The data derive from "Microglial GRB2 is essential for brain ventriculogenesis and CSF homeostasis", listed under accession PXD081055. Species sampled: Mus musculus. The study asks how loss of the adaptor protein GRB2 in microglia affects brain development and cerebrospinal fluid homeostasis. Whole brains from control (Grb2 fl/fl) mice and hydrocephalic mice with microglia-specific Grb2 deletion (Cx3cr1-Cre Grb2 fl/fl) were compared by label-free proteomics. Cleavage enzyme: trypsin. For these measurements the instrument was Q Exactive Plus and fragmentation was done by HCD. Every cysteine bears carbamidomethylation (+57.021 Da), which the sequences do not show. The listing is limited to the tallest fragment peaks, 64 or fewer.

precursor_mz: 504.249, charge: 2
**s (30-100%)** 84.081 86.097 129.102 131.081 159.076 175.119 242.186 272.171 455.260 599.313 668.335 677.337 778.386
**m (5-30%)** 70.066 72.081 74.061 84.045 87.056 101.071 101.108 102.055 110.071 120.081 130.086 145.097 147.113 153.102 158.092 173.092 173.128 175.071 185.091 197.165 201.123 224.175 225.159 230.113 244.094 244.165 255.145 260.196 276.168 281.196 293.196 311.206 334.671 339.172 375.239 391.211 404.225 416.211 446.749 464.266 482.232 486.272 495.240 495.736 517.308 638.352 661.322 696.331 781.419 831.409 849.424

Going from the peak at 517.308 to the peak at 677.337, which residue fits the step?
For a gap of 160.029, the match is cysteine (C) with carbamidomethylation, with residue mass 160.031.

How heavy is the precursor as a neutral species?
Computed: 1006.483 Da. Method: (m/z − 1.00728) × 2.

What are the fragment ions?
mz,ion
175.119,y1
276.168,y2
404.225,y3
517.308,y4
677.337,y5
339.172,y5^2
778.386,y6
849.424,y7
159.076,b2
230.113,b3
158.092,y1-NH3
831.409,y7-H2O
416.211,y7-H2O^2
131.081,a2
495.240,prec-H2O^2
495.736,prec-NH3^2
74.061,Imm-T
84.045,Imm-Q-NH3
86.097,Imm-L/I
101.071,Imm-Q

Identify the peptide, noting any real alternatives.
SAATCLQTR (99%)

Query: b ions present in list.
b2 and b3.

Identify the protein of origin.
[Pyruvate dehydrogenase [acetyl-transferring]]-phosphatase 1, mitochondrial (Pdp1, Q3UV70), residues 128 to 136.

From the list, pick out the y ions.
y1, y2, y3, y4, y5, y6 and y7.